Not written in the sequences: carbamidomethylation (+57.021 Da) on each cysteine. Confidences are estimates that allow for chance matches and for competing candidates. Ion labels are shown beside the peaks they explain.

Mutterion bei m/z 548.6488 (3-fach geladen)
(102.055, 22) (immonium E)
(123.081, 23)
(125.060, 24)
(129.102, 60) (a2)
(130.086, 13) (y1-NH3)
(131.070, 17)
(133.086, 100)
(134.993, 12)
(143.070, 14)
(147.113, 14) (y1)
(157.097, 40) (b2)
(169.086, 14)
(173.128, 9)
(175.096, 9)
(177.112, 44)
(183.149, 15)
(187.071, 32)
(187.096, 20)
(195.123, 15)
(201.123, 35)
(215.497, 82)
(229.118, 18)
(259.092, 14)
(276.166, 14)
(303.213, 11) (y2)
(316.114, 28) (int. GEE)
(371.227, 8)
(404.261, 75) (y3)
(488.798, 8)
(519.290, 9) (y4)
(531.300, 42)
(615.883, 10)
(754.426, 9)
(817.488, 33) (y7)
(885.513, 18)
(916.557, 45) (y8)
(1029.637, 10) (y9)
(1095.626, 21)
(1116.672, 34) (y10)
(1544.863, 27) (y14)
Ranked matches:
- VGEEISIVGIKDTRK	secure, 99%
Chemical formula: C71H126N20O24; Calculated mass: 1642.9254 Da; Mass error: -0.5 ppm; Backbone bonds with an ion: 10 of 14; From protein: Elongation factor Tu (tuf, P74227); Taxon: Synechocystis sp.; Neutral mass: 1642.925 Da; Order not fixed by the main ion series: E3-I5, G9-K11

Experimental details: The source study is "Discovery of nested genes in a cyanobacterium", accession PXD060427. The sample comes from Synechocystis sp. PCC 6803. Conditions of this sample: strain: PCC 6803; material: cells; genotype: wild type with plasmid pVZ322S expressing Chr1_116115-3xFLAG; treatment: bait: Chr1_116115-3xFLAG; time: 24 h after rhamnose induction; medium: CD medium (high-density cultivation); extract: anti-FLAG co-immunoprecipitation eluate. The proteins underwent trypsin digestion. Recorded on Q Exactive HF. Peaks come from MaxQuant's processed lists, in which most multiply charged fragments are given as 1+.